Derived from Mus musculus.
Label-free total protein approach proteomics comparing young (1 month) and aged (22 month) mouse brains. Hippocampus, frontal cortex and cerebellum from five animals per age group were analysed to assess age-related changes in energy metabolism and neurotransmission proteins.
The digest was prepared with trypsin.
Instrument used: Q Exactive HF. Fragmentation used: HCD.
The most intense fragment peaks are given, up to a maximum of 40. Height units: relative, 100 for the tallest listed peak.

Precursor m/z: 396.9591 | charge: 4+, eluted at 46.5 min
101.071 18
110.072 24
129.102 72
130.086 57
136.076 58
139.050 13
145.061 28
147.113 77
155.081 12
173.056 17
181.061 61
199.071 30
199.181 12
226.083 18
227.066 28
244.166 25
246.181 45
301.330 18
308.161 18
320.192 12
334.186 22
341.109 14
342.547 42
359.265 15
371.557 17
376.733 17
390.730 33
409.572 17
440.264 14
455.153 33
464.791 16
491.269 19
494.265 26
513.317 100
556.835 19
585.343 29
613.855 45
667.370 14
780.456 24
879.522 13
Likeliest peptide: QDDGGSPIRHYLVK - 0.99
Theoretical neutral mass: 1583.8056 Da | Precursor mass error: +1.1 ppm | Intensity explained: 71% | Residues the ladder does not order: Q1-D3, I8-Y11
Fragment assignments: 101.07 [a_1]; 110.07 [imm H]; 129.10 [y_1-H2O]; 130.09 [y_1-NH3]; 136.08 [imm Y]; 145.06 [GS internal]; 147.11 [y_1]; 173.06 [DG internal]; 226.08 [b_2-H2O]; 227.07 [b_2-NH3]; 246.18 [y_2]; 341.11 [b_3-H2O]; 342.55 [y_8³⁺]; 359.27 [y_3]; 371.56 [y_9³⁺]; 409.57 [y_11³⁺]; 455.15 [b_5-H2O]; 464.79 [y_7²⁺]; 513.32 [y_8²⁺]; 556.84 [y_9²⁺]; 585.34 [y_10²⁺]; 613.86 [y_11²⁺]; 667.37 [PIRHY internal]; 780.46 [PIRHYL internal]